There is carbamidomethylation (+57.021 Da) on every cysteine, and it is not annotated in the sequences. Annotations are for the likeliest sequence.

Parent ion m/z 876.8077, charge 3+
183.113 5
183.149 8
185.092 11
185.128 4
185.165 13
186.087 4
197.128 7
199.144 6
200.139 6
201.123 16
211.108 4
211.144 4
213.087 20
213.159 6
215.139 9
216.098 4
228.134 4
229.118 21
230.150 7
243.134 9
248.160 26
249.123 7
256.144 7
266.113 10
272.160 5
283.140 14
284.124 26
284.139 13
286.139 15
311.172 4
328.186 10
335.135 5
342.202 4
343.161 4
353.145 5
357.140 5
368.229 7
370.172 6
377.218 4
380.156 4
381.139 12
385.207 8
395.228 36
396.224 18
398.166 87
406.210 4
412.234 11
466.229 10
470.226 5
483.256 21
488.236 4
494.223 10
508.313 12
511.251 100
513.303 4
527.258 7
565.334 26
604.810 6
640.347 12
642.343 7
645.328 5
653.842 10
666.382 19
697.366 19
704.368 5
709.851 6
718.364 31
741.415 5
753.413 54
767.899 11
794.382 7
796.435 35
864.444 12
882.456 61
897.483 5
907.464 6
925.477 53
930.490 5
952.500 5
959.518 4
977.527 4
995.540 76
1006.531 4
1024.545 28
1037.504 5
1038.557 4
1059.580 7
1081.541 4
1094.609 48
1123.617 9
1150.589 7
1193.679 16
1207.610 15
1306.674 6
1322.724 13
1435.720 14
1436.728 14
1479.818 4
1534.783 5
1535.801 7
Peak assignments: y2+ +TK = 248.160 | y3+ +F = 395.228 | y4+ +L = 508.313 | y5+ +G = 565.334 | y6+ +T = 666.382 | y7+ +S = 753.413 | y8+ +E = 882.456 | y9+ +I = 995.540 | y10+ +V = 1094.609 | y11+ +V = 1193.679 | y12+ +E = 1322.724 | y19++ = 1059.580 | b2+ +DP = 213.087 | b3+ +A = 284.124 | b4+ +N = 398.166 | b5+ +I = 511.251 | b7+ +PW = 794.382 | b9+ +KD = 1037.504 | b10+ +L = 1150.589 | b11+ +G = 1207.610 | b12+ +V = 1306.674 | b12++ = 653.842 | b13+ +E = 1435.720 | b13++ = 718.364 | b14+ +V = 1534.783 | b14++ = 767.899 | y2-H2O+ = 230.150 | y3-H2O+ = 377.218 | y8-H2O+ = 864.444 | y9-H2O+ = 977.527 | b3-H2O+ = 266.113 | b4-H2O+ = 380.156 | b4-NH3+ = 381.139 | b5-NH3+ = 494.223 | b12-NH3++ = 645.328 | b13-NH3++ = 709.851 | a2+ = 185.092 | a4+ = 370.172 | a5+ = 483.256 | IP-CO internal = 183.149 | VI-CO internal = 185.165 | AN internal = 186.087 | VV internal = 199.144 | NI-CO internal = 200.139 | DL-CO internal = 201.123 | IP internal = 211.144 | VI internal = 213.159 | IE-CO internal = 215.139 | NI internal = 228.134 | DL internal = 229.118 | IE internal = 243.134 | FT internal = 249.123 | PW-CO internal = 256.144 | TGL internal = 272.160 | PAN internal = 283.140 | PW internal = 284.139 | DLG internal = 286.139 | VEV internal = 328.186 | VIE internal = 342.202 | DLGV internal = 385.207 | PANI internal = 396.224 | PWK internal = 412.234 | PWKD internal = 527.258 | PWKDL internal = 640.347 | PWKDLG internal = 697.366 | b13+ iso1 = 1436.728
Best match: DPANIPWKDLGVEVVIESTGLFTK
Match confidence: highly likely
Modified residues: none; Formula: C121H190N28O37; Monoisotopic mass: 2627.3847 Da; Bond coverage: 19 of 23; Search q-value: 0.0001; Taxon: Coprothermobacter proteolyticus; Neutral mass: 2627.401 Da; Order not shown by the fragments: D1-P2, P6-W7, K8-D9, T23-K24

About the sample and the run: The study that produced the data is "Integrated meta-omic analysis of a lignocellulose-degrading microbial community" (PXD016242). Conditions of this sample: organism: SEM1b microbial consortium (Ruminiclostridium thermocellum, Coprothermobacter proteolyticus, Methanothermobacter thermautotrophicus and others); material: cells from culture; medium: spruce cellulose medium; time: 13 h. The proteins underwent trypsin digestion. The peptide ions were fragmented by HCD; the mass spectrometer was Q Exactive.